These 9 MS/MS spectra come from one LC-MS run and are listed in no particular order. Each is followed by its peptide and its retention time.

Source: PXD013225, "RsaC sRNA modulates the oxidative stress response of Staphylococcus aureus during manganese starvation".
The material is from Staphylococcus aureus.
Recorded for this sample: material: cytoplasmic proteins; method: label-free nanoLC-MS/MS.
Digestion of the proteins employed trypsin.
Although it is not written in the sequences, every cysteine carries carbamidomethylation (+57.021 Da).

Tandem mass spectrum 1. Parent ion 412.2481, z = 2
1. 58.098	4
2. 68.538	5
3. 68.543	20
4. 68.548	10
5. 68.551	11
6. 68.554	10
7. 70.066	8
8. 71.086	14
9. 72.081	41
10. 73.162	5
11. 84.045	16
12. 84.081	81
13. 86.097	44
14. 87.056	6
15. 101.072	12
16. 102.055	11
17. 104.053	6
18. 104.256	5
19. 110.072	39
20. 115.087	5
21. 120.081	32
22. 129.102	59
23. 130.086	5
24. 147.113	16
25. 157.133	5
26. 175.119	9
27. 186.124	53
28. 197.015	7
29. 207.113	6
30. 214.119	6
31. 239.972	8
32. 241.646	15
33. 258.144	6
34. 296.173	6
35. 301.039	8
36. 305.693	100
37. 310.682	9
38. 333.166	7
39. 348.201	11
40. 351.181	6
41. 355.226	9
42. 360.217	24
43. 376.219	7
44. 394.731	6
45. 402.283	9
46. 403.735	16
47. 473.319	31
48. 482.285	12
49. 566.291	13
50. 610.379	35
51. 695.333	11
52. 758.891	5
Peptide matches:
* NVHAVRK, probability 99%
Peaks accounted for: 305.693 is y5++; 84.081 is imm. K-NH3; 129.102 is y1-H2O; 186.124 is a2; 72.081 is imm. V; 110.072 is imm. H; 610.379 is y5; 473.319 is y4; 147.113 is y1; 403.735 is parent-NH3++; 402.283 is y3; 355.226 is y6++; 333.166 is b3-H2O; 351.181 is b3; 214.119 is b2; 87.056 is a1; 130.086 is y1-NH3
Recorded at 32.4 min

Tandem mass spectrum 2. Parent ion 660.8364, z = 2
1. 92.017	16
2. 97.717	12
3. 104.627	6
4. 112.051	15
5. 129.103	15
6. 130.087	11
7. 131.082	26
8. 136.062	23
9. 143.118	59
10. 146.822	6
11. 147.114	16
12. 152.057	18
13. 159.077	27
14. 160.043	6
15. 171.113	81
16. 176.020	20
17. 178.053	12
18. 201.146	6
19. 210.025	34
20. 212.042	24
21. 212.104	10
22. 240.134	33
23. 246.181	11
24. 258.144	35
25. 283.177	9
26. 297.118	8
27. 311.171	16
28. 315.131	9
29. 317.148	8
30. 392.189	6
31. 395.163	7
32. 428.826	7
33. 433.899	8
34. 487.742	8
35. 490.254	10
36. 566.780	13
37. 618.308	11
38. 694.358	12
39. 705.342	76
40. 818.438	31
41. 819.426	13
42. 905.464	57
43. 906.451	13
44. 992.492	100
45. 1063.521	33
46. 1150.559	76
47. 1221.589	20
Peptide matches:
* VASASSLSQDEVK, probability 99%
Peaks accounted for: 992.492 is y9; 171.113 is b2; 1150.559 is y11; 705.342 is y6; 143.118 is a2; 905.464 is y8; 258.144 is b3; 240.134 is b3-H2O; 1063.521 is y10; 818.438 is y7; 159.077 is int(AS); 131.082 is int(AS-CO); 1221.589 is y12; 147.114 is y1; 311.171 is b4-H2O; 129.103 is y1-H2O; 566.780 is y11-H2O++; 130.087 is y1-NH3; 246.181 is y2; 618.308 is y5; 490.254 is y4; 317.148 is int(ASAS); 487.742 is y9-H2O++
Recorded at 56.4 min

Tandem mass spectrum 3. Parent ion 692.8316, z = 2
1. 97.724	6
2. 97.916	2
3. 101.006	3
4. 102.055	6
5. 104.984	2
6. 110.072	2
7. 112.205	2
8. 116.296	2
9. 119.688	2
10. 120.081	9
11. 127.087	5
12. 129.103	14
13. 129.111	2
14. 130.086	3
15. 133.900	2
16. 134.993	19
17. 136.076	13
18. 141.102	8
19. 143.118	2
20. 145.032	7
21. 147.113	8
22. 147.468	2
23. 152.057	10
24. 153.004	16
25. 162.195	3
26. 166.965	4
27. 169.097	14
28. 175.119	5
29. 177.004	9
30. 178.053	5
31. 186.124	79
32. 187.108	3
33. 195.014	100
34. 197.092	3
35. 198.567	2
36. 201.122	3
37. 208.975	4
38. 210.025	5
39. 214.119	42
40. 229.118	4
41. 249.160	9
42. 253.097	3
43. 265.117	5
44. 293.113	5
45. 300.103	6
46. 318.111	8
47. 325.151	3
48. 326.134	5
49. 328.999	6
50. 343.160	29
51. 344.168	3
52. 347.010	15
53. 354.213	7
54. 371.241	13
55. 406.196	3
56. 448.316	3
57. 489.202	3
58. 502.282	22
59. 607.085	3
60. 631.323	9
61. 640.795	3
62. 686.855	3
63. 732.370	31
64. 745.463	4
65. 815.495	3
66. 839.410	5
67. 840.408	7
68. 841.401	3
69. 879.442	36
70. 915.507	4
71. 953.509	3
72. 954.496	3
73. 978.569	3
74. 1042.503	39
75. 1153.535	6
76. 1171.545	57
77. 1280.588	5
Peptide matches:
* NVEYFTEMPVR, probability 99%
Peaks accounted for: 186.124 is a2; 1171.545 is y9; 214.119 is b2; 1042.503 is y8; 879.442 is y7; 732.370 is y6; 343.160 is b3; 502.282 is y4; 136.076 is imm. Y; 371.241 is y3; 631.323 is y5; 120.081 is imm. F; 354.213 is y3-NH3; 102.055 is imm. E; 1153.535 is y9-H2O; 175.119 is y1; 326.134 is b3-NH3; 265.117 is int(EY-CO); 293.113 is int(EY); 229.118 is int(VE); 197.092 is b2-NH3; 325.151 is b3-H2O; 489.202 is b4-NH3; 201.122 is int(VE-CO)
Recorded at 108.7 min

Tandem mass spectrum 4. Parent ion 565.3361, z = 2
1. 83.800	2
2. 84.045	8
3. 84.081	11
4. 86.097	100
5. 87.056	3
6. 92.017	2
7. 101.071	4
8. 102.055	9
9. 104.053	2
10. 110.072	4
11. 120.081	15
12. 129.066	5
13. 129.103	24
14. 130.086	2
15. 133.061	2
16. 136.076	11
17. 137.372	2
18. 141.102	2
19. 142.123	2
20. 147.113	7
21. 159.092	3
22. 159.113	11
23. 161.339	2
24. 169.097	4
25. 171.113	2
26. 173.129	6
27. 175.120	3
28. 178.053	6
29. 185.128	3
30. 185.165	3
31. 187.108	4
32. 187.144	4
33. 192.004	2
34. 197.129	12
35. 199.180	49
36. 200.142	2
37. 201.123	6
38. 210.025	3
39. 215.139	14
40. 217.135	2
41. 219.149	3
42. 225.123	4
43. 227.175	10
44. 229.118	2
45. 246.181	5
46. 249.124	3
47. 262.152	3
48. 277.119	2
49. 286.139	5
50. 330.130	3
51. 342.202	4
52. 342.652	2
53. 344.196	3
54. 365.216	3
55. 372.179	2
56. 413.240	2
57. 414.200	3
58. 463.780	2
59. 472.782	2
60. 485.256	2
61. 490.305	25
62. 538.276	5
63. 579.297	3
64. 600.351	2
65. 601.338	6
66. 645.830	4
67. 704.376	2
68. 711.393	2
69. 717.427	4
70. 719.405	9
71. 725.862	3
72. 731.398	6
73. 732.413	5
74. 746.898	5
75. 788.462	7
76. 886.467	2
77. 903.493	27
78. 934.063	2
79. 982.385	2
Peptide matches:
* LIDAVQPFVK, probability 99%
Peaks accounted for: 86.097 is imm. L/I; 199.180 is a2; 903.493 is y8; 490.305 is y4; 129.103 is y1-H2O; 120.081 is imm. F; 84.081 is imm. K-NH3; 227.175 is b2; 719.405 is b7-H2O; 84.045 is imm. Q-NH3; 788.462 is y7; 147.113 is y1; 201.123 is int(ID-CO); 601.338 is y5-NH3; 286.139 is int(DAV); 246.181 is y2; 342.202 is b3; 101.071 is imm. Q; 717.427 is y6; 414.200 is int(DAVQ); 344.196 is int(PFV); 886.467 is y8-NH3; 229.118 is int(ID); 413.240 is b4; 171.113 is int(AV); 130.086 is y1-NH3
Recorded at 102.6 min

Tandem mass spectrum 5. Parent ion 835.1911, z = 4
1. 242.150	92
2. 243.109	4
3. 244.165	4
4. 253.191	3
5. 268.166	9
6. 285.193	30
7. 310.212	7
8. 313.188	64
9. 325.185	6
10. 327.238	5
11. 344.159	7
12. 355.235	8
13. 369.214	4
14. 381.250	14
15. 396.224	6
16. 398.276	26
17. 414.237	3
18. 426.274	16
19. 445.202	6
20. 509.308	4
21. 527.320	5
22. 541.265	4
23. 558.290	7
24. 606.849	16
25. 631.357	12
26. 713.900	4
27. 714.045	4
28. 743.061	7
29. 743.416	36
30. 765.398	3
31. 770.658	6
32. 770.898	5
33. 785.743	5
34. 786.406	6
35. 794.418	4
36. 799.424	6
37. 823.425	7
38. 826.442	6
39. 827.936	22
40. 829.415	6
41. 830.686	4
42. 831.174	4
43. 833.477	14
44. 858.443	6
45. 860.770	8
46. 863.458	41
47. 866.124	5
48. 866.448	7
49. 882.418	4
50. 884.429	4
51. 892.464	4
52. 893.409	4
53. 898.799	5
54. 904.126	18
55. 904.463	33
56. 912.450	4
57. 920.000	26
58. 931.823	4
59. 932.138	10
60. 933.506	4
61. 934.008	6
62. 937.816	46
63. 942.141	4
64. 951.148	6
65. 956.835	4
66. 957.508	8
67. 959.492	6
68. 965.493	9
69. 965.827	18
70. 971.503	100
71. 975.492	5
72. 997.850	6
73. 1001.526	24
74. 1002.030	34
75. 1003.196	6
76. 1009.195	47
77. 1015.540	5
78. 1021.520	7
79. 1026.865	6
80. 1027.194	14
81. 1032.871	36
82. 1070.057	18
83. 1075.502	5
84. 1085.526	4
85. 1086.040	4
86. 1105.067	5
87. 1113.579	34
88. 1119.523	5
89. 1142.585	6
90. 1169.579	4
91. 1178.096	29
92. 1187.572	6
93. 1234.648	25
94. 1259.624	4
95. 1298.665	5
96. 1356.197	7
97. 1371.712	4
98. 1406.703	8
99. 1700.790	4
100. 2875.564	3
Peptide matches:
* AGLALTTNQLESHYLAGGNVDRVVDANIAAQR, probability 99%
Peaks accounted for: 971.503 is y27+++; 242.150 is b3; 313.188 is b4; 1009.195 is y28+++; 937.816 is y26+++; 863.458 is y17++; 1032.871 is y29+++; 743.416 is y7; 1113.579 is y21++; 1002.030 is y19++ isotope; 904.463 is y25+++ isotope; 285.193 is a4; 1178.096 is y22++; 398.276 is a5; 920.000 is y18++; 1234.648 is y23++; 1001.526 is y19++; 827.936 is y16++; 904.126 is y25+++; 1070.057 is y20++; 426.274 is b5; 606.849 is y11++; 355.235 is int(GLAL); 957.508 is y9; 823.425 is y23+++; 344.159 is int(TNQ); 858.443 is y8; 799.424 is y15++; 527.320 is b6; 866.124 is y24+++; 1298.665 is y24++; 1105.067 is y21-NH3++; 785.743 is y22+++; 770.898 is y14++; 243.109 is int(NQ); 509.308 is b6-H2O; 1169.579 is y22-NH3++; 830.686 is parent-H2O++++; 713.900 is y13++; 794.418 is b23+++
Recorded at 135.1 min

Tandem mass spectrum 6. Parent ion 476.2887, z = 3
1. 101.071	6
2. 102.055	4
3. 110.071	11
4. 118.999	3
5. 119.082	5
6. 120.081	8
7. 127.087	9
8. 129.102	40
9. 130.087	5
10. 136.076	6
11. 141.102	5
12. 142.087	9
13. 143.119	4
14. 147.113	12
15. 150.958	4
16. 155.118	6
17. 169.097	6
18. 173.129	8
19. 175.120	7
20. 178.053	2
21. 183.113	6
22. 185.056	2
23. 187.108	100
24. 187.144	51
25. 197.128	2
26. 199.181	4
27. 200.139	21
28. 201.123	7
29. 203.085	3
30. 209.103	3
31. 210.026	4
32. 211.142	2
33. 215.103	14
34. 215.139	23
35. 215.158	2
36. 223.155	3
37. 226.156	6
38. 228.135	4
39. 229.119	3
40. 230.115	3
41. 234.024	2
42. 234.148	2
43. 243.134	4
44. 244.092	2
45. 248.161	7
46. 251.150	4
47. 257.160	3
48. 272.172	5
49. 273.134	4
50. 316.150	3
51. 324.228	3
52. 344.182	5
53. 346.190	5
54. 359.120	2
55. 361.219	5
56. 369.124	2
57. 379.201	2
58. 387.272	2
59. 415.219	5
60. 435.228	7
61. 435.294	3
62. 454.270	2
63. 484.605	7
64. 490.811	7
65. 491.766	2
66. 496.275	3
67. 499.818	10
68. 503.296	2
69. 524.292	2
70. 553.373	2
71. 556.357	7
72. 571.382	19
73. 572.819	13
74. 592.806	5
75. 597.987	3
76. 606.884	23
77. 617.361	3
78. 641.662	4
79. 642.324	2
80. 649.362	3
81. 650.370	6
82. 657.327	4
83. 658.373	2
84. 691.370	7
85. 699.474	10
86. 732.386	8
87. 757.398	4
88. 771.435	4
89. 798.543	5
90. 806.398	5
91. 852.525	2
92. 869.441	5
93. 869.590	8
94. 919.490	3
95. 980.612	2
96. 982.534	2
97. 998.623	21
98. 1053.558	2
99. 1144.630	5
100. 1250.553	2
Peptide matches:
* DVTIEAVKPLLTK, probability 99%
Peaks accounted for: 187.108 is a2; 129.102 is y1-H2O; 606.884 is y11++; 998.623 is y9; 571.382 is y5; 215.103 is b2; 147.113 is y1; 499.818 is y9++; 699.474 is y6; 869.590 is y8; 556.357 is y10++; 248.161 is y2; 490.811 is y9-H2O++; 130.087 is y1-NH3; 798.543 is y7; 344.182 is int(TIE); 415.219 is int(TIEA); 102.055 is imm. E; 316.150 is b3; 324.228 is int(PLL); 435.294 is y8++; 980.612 is y9-H2O; 553.373 is y5-H2O
Probable co-eluting peptide: NITQDQDIHAVPKLDSKDVSR, charge 5, m/z 476.65; its peaks: 175.120 is y1; 228.135 is b2; 361.219 is y3; 691.370 is y6; 806.398 is y7; 919.490 is y8; 1144.630 is y10
Recorded at 109.3 min

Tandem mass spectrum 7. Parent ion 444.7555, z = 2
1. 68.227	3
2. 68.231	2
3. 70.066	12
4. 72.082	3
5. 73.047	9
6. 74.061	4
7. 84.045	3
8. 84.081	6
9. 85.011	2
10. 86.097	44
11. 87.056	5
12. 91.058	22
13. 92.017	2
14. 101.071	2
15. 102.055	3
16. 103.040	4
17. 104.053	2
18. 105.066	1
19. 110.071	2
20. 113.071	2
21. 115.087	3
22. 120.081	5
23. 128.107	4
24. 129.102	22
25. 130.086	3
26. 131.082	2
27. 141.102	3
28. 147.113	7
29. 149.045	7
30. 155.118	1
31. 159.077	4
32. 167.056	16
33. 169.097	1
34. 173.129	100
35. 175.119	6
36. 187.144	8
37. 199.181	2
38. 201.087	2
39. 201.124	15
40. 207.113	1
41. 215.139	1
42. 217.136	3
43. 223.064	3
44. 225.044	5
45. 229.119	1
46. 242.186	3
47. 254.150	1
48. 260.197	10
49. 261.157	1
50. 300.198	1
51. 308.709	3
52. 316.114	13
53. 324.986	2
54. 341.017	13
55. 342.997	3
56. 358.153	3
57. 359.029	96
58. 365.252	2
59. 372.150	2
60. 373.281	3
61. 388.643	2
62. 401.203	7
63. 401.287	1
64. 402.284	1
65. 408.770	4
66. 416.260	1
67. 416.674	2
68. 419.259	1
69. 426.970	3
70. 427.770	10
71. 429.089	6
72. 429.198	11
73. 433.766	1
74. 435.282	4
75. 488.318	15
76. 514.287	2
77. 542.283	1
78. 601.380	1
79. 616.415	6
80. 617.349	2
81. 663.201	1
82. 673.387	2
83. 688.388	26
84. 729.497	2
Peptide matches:
* SIAEDIIK, probability 99%
Peaks accounted for: 173.129 is a2; 86.097 is imm. L/I; 688.388 is y6; 129.102 is y1-H2O; 201.124 is b2; 316.114 is int(AED); 429.198 is int(IAED); 260.197 is y2; 147.113 is y1; 401.203 is b4; 84.081 is imm. K-NH3; 373.281 is y3; 102.055 is imm. E; 84.045 is imm. E-H2O; 130.086 is y1-NH3; 242.186 is y2-H2O; 617.349 is y5; 254.150 is b3-H2O
Recorded at 84.5 min

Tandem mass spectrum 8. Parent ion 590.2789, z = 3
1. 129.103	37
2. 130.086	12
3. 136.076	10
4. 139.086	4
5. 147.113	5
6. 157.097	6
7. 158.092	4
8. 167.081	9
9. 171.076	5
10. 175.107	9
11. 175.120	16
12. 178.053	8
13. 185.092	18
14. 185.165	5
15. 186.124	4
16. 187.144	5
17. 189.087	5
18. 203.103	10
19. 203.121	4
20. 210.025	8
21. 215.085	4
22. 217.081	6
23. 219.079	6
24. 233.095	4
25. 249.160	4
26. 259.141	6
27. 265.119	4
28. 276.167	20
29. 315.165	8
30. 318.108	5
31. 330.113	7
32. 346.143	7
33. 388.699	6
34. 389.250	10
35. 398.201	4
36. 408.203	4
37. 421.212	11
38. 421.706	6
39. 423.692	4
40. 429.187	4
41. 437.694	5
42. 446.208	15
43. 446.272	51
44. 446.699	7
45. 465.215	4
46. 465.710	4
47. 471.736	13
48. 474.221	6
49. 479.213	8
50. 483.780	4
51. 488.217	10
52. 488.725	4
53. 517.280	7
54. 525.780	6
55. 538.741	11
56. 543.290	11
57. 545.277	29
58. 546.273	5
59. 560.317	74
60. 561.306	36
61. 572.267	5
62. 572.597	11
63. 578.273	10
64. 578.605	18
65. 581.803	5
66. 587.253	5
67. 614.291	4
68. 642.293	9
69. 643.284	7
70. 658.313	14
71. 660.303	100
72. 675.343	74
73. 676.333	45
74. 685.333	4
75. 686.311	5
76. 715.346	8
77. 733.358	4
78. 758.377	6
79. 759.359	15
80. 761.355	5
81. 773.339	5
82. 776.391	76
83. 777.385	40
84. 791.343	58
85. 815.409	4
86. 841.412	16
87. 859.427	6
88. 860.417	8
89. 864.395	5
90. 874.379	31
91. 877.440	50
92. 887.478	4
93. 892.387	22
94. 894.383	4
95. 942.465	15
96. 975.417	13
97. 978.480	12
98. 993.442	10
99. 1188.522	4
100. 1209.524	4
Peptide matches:
* KGEMVDMTTTDNGLTR, probability 99%
Peaks accounted for: 660.303 is b6; 776.391 is y7; 560.317 is y5; 675.343 is y6; 791.343 is b7; 446.272 is y4; 877.440 is y8; 874.379 is b8-H2O; 545.277 is b5; 892.387 is b8; 276.167 is y2; 185.092 is int(TT-H2O); 175.120 is y1; 759.359 is y7-NH3; 446.208 is b4; 658.313 is y6-NH3; 978.480 is y9; 543.290 is y5-NH3; 538.741 is b10-H2O++; 389.250 is y3; 993.442 is b9; 203.103 is int(TT); 488.217 is b9-H2O++; 175.107 is int(TT-CO); 642.293 is b6-H2O; 860.417 is y8-NH3; 315.165 is b3; 643.284 is b6-NH3; 517.280 is a5; 446.699 is b8++; 346.143 is int(MVD); 217.081 is int(TD); 259.141 is y2-NH3; 758.377 is y7-H2O; 388.699 is y7++; 859.427 is y8-H2O; 437.694 is b8-H2O++; 189.087 is int(TD-CO); 773.339 is b7-H2O; 864.395 is a8; 158.092 is y1-NH3; 1209.524 is b11; 215.085 is int(MT-H2O); 186.124 is b2; 233.095 is int(MT); 429.187 is b4-NH3
Recorded at 85.1 min

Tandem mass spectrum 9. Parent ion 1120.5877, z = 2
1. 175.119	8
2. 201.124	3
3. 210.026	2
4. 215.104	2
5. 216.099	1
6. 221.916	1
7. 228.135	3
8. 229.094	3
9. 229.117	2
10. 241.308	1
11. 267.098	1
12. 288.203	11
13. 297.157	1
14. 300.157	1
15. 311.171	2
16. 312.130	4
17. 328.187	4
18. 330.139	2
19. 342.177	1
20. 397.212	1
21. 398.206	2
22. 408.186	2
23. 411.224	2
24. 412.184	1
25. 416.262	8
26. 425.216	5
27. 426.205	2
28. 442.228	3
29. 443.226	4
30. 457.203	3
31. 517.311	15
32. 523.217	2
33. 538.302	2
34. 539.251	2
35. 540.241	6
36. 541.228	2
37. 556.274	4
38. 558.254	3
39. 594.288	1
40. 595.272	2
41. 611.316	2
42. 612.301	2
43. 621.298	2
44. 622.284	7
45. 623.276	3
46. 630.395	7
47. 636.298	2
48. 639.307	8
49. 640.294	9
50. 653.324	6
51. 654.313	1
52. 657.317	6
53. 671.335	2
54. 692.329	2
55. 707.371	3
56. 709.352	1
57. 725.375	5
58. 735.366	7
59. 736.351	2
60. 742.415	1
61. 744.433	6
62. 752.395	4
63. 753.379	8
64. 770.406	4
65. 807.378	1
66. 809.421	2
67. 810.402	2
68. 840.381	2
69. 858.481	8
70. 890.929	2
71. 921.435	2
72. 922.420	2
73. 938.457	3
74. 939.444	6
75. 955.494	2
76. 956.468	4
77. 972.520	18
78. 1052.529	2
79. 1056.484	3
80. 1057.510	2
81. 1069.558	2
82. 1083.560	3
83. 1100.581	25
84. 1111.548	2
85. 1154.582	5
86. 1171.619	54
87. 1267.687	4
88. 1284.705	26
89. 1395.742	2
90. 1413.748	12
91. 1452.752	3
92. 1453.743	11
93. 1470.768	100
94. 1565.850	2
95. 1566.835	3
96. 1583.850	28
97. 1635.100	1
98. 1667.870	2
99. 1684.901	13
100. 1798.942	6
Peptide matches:
* VDLNNTIGEIAQNNNLTQLR, probability 99%
Peaks accounted for: 1470.768 is y13; 1171.619 is y10; 1583.850 is y14; 1284.705 is y11; 1100.581 is y9; 972.520 is y8; 517.311 is y4; 1684.901 is y15; 1413.748 is y12; 1453.743 is y13-NH3; 288.203 is y2; 640.294 is b6-NH3; 639.307 is b6-H2O; 416.262 is y3; 175.119 is y1; 858.481 is y7; 753.379 is b7-NH3; 630.395 is y5; 657.317 is b6; 939.444 is b9-NH3; 1798.942 is y16; 744.433 is y6; 1267.687 is y11-NH3; 956.468 is b9; 328.187 is b3; 770.406 is b7; 752.395 is b7-H2O; 312.130 is int(NNT-H2O); 556.274 is b5; 443.226 is int(LNNT); 229.094 is int(NN); 1452.752 is y13-H2O; 228.135 is int(LN); 1083.560 is y9-NH3; 938.457 is b9-H2O; 1566.835 is y14-NH3; 457.203 is int(DLNN); 707.371 is y12++; 201.124 is int(DL-CO); 442.228 is b4; 215.104 is b2; 1052.529 is b10-NH3; 330.139 is int(NNT); 229.117 is int(DL); 1667.870 is y15-NH3; 1069.558 is b10; 955.494 is y8-NH3; 539.251 is b5-NH3; 810.402 is b8-NH3; 1565.850 is y14-H2O; 809.421 is b8-H2O; 1395.742 is y12-H2O; 342.177 is int(LNN); 742.415 is a7; 300.157 is int(IGE); 216.099 is int(NT)
Recorded at 131.9 min